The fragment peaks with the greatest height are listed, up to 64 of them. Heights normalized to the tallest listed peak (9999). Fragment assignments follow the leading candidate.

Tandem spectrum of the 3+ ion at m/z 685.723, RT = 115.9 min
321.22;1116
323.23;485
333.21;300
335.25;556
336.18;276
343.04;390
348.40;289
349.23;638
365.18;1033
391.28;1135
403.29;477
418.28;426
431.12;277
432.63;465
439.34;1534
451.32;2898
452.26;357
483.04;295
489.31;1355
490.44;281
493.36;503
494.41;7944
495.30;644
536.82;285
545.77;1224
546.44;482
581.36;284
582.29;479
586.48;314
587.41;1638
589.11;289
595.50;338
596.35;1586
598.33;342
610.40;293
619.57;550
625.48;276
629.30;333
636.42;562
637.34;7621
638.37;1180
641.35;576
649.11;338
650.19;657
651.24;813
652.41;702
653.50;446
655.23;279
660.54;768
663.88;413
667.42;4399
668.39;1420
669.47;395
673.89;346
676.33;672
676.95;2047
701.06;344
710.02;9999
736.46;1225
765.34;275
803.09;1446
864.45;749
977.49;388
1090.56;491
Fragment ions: 451.32 [y1 +K[TMTpro]], 736.46 [y3 +VW], 765.34 [b4], 977.49 [b6 +VL], 489.31 [b6++], 1090.56 [b7 +L], 545.77 [b7++], 803.09 [b11++], 651.24 [b9-H2O++], 587.41 [b8-H2O++ or y7-H2O++], 596.35 [y7++ or b8++], 637.34 [y2 or b3], 710.02 [b10++ or y9++], 452.26 [y1 M+1]
Assignment: [TMTpro]-C[Carbamidomethyl]DGQVLLTQVWK[TMTpro], 99%
Mods: a TMTpro tag on the N-terminus, carbamidomethylation on C1 and a TMTpro tag on K12
Molecular formula: C80[13C]14H153N19[15N]4O25S
Monoisotopic mass: 2054.1480 Da
Protein's organism: Homo sapiens
Measured neutral mass: 2054.147 Da
Residues whose order the peaks leave open: C1-Q4, V5-L6, T8-Q9, V10-W11

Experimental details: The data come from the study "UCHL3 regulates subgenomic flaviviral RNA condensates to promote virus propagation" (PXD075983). The analysed material came from Homo sapiens. Recorded for this sample: strain: HEK293; material: streptavidin pulldown of cell lysate; extract: biotinylated proteins (BASU proximity labelling, streptavidin enrichment); mixed conditions: ZIKV sfRNA-BoxB or control RNA motif, Zika virus or mock infection. Protease used: trypsin. Run on Q Exactive HF, fragmented with CID. Expect fragment mass errors of up to 0.5 m/z.